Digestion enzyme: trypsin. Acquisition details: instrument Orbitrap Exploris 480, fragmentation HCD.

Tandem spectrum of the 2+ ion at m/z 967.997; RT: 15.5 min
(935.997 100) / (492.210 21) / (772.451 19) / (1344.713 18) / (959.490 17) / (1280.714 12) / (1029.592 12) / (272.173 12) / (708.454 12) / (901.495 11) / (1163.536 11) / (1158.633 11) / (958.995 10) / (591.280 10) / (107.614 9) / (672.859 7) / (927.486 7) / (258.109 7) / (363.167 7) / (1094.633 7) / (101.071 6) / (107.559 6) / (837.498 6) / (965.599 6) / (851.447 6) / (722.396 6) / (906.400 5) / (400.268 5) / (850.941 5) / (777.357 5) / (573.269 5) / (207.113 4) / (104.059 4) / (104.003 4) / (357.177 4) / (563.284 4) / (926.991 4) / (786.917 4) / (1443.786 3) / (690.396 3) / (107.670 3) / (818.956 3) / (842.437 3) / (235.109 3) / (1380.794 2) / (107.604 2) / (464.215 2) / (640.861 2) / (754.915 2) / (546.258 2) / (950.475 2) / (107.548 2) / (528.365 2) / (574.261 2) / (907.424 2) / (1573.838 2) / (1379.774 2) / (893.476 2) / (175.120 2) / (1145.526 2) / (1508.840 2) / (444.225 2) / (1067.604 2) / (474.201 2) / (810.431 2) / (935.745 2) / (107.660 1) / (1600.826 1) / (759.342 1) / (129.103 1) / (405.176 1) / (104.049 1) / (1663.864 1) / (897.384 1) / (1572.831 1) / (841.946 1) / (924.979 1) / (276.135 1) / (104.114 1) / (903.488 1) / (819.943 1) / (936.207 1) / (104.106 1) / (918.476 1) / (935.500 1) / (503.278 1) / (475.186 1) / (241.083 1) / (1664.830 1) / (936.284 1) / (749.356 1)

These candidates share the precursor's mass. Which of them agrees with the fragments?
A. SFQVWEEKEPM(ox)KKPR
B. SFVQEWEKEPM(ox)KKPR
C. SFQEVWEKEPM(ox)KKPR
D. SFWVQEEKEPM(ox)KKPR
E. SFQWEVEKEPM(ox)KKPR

C (SFQEVWEKEPM(ox)KKPR).

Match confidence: 99%
Explained peaks: {"prec-CH4SO++": 936.00, "b4+": 492.21, "y6+": 772.45, "y10+": 1344.71, "prec-NH3++": 959.49, "y10-CH4SO+": 1280.71, "y8+": 1029.59, "y2+": 272.17, "y6-CH4SO+": 708.45, "y7+": 901.50, "b9+": 1163.54, "y9+": 1158.63, "prec-H2O++": 959.00, "b5+": 591.28, "y10++": 672.86, "internal QE": 258.11, "b3+": 363.17, "y9-CH4SO+": 1094.63, "imm(Q)": 101.07, "y7-CH4SO+": 837.50, "y13++ 13C": 851.45, "y11++": 722.40, "b7+": 906.40, "y3+": 400.27, "y13++": 850.94, "b6+": 777.36, "b5-H2O+": 573.27, "a2+": 207.11, "internal QEV": 357.18, "a5+": 563.28, "y12++": 786.92, "y11+": 1443.79, "y11-CH4SO++": 690.40, "y13-NH3++": 842.44, "b2+": 235.11, "a4+": 464.22, "y10-CH4SO++": 640.86, "y12-CH4SO++": 754.92, "y4+": 528.37, "y12+ 13C": 1573.84, "y11-CH4SO+": 1379.77, "y1+": 175.12, "b9-H2O+": 1145.53, "internal WEK": 444.23, "b4-H2O+": 474.20, "b6-H2O+": 759.34, "internal FQE": 405.18, "y12+": 1572.83, "y13-H2O++": 841.95, "internal FQ": 276.14, "b4-NH3+": 475.19}